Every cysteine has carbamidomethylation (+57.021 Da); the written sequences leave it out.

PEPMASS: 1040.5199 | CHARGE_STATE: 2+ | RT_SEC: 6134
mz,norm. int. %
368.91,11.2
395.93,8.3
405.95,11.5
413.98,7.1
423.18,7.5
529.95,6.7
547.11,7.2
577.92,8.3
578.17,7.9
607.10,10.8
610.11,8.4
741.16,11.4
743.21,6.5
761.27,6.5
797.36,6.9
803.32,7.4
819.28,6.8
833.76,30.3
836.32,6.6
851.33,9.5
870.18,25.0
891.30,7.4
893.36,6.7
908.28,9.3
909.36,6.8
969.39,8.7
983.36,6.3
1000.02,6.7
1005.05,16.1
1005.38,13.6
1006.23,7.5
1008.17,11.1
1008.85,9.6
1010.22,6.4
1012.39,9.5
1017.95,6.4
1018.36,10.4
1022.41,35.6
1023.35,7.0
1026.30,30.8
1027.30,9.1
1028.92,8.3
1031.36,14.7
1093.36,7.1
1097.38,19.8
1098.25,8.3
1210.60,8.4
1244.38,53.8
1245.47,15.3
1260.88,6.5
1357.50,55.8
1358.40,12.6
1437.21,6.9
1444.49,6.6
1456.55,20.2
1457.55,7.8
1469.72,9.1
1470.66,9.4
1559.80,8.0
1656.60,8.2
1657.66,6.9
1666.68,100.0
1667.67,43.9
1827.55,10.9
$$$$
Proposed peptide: QEGVPLVIFAGVEYGN[Deamidated]GSSR, probability 0.95
Modifications: deamidation on N16; Calculated monoisotopic mass: 2079.0273 Da; Precursor mass error: -1.0 ppm; Share of listed intensity explained: 64%; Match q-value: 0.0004; Observed mass: 2079.025 Da
Annotated peaks: 395.93: b4-H2O; 405.95: y4; 413.98: b4; 577.92: y6; 607.10: b6-NH3; 741.16: y7; 819.28: b8-NH3; 833.76: y16^2; 836.32: b8; 870.18: y8; 969.39: y9; 983.36: b9; 1026.30: y10; 1027.30: y10 isotope; 1031.36: parent-H2O^2; 1093.36: b11-H2O; 1097.38: y11; 1098.25: y11 isotope; 1210.60: b12; 1244.38: y12; 1245.47: y12 isotope; 1357.50: y13; 1358.40: y13 isotope; 1456.55: y14; 1457.55: y14 isotope; 1559.80: b15; 1656.60: b16-H2O; 1666.68: y16; 1667.67: y16 isotope

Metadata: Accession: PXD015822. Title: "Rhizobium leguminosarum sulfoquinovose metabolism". Sample species: Rhizobium cf. leguminosarum. Conditions of this sample: material: whole cell lysate; treatment: sulfoquinovose. The protein sample was treated with trypsin for digestion. Spectra were recorded on LTQ Orbitrap Elite using CID fragmentation. Fragment tolerance: 0.5 m/z.